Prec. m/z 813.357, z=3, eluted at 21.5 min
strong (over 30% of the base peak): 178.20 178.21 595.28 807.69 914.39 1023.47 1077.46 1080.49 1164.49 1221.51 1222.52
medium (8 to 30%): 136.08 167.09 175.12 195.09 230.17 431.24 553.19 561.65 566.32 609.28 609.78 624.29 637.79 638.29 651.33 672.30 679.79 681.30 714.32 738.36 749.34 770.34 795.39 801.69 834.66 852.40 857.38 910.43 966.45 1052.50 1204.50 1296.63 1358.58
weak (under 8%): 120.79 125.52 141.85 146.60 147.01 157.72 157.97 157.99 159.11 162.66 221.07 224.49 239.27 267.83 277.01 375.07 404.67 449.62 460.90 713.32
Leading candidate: [TMT6plex]-GGSYGSGGGGGGHGSYGSGSSSGGYR, confident, 99%
PTMs: a TMT 6/10/11-plex tag on the N-terminus
Formula: C96[13C]4H145N32[15N]O39
Calculated monoisotopic mass: 2437.0482 Da
Intensity explained: 68%
Cleavages seen: 16 of 25
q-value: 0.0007
Protein match: Keratin, type II cytoskeletal 1 (KRT1, P04264)
Location: 563-588
Labelled peaks:
| m/z | ion |
|---|---|
| 1222.52 | y13 13C |
| 1221.51 | y13 |
| 1080.49 | b12 |
| 1077.46 | y11 |
| 914.39 | y10 |
| 807.69 | parent-NH3+++ |
| 1164.49 | y12 |
| 1023.47 | b11 |
| 638.29 | b14++ 13C |
| 609.78 | b13++ 13C |
| 637.79 | b14++ |
| 609.28 | b13++ |
| 857.38 | y9 |
| 681.30 | b15++ |
| 1052.50 | a12 |
| 672.30 | b15-H2O++ |
| 852.40 | b8 |
| 195.09 | int. GH |
| 770.34 | y8 |
| 136.08 | Y immonium |
| 175.12 | y1 |
| 795.39 | b7 |
| 966.45 | b10 |
| 651.33 | b5 |
| 230.17 | intact tag |
| 1358.58 | y14 |
| 679.79 | y14++ |
| 738.36 | b6 |
| 167.09 | int. GH-CO |
| 431.24 | b3 |
| 713.32 | y7 |

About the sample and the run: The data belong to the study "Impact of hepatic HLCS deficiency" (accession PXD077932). Derived from Mus musculus. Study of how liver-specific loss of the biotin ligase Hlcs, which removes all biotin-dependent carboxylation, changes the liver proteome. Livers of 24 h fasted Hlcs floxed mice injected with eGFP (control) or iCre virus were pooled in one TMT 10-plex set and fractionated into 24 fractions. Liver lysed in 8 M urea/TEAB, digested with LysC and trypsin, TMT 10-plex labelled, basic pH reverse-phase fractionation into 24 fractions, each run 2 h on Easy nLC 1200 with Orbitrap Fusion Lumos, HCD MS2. Sample conditions: run type: fraction series; material: liver; genotype: Hlcs floxed; time: 24 h fasted; tmt mix: eGFP-injected control and iCre-injected Hlcs liver knockout; fraction: 7. The proteins had been digested by trypsin. Instrument: Orbitrap Fusion Lumos, HCD.